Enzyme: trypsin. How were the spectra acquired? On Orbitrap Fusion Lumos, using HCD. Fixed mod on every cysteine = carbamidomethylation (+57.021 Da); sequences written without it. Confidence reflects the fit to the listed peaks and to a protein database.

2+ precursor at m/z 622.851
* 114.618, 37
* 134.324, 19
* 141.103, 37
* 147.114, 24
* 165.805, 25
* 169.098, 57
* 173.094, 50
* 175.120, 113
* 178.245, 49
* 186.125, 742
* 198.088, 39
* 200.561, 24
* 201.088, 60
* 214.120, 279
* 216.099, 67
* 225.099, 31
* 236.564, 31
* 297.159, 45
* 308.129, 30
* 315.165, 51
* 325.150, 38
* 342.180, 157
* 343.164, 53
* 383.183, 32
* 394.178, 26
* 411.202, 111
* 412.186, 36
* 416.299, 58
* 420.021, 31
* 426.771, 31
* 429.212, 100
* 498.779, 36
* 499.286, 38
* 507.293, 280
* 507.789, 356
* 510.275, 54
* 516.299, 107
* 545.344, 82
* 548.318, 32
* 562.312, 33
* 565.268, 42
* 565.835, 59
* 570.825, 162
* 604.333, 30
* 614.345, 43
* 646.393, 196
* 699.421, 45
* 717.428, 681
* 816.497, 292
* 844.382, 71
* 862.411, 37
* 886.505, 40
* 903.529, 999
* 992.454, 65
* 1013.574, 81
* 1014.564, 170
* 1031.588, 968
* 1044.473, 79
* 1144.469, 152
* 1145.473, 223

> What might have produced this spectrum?
1) NVQSVATELKR, probability 99%

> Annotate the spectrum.
internal AT	173.09
y1	175.12
a2	186.13
internal QS-H2O	198.09
b2	214.12
internal QS	216.10
internal VQS-H2O	297.16
internal VQS	315.17
b3-NH3	325.15
b3	342.18
b4-H2O	411.20
b4-NH3	412.19
y3	416.30
b4	429.21
y9-H2O++	507.29
y9-NH3++	507.79
b5-H2O	510.28
y9++	516.30
y4	545.34
y10++	565.84
precursor-NH3++	614.35
y5	646.39
y6-H2O	699.42
y6	717.43
y7	816.50
y8-NH3	886.51
y8	903.53
y9-H2O	1013.57
y9-NH3	1014.56
y9	1031.59

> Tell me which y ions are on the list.
y1, y3, y4, y5, y6, y7, y8, y9 and y10.

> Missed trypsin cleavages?
Missed cleavage count: 1; located after K10.